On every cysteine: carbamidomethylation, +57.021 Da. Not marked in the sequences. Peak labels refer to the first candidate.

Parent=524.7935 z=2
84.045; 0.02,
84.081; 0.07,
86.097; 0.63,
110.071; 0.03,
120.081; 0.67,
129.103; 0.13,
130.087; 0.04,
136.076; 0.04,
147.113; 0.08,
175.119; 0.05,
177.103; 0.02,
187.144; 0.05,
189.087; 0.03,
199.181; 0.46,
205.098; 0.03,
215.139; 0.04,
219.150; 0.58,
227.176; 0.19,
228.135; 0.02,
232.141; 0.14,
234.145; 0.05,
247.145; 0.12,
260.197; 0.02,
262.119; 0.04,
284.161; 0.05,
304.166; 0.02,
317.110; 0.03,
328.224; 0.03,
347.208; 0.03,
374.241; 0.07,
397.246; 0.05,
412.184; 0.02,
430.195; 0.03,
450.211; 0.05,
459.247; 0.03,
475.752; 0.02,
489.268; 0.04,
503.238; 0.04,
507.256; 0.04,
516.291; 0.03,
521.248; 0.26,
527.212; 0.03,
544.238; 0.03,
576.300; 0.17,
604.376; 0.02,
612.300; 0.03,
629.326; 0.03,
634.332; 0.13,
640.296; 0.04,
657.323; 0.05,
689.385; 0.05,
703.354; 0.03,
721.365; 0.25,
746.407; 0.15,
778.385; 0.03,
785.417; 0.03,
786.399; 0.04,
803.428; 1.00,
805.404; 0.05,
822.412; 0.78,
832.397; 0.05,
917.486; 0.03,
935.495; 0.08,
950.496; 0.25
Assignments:
m/z 147.113: y1
m/z 634.332: y6
m/z 935.495: y9
m/z 215.139: b2
m/z 805.404: b8
m/z 129.103: y1-H2O
m/z 130.087: y1-NH3
m/z 917.486: y9-H2O
m/z 459.247: y9-H2O²⁺
m/z 284.161: b3-H2O
m/z 397.246: b4-H2O
m/z 187.144: a2
m/z 516.291: precursor-NH3²⁺
m/z 84.081: Imm-K-NH3
m/z 86.097: Imm-L/I
Leading candidate: ITSLATM(+15.99)APK (prob. 90%)
Monoisotopic mass: 1047.5634 Da; Mass error: +8.6 ppm; Matched intensity: 19%; Bond coverage: 5 of 9; Measured neutral mass: 1047.572 Da; Order not shown by the fragments: S3-L4, A5-A8

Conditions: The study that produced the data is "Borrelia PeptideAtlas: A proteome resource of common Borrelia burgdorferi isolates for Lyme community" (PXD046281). The sample analysed here came from Borreliella burgdorferi. Sample conditions: run type: fraction series; strain: B31-5A4; extract: total proteome, high pH reversed-phase fractionation; fraction: fraction 2.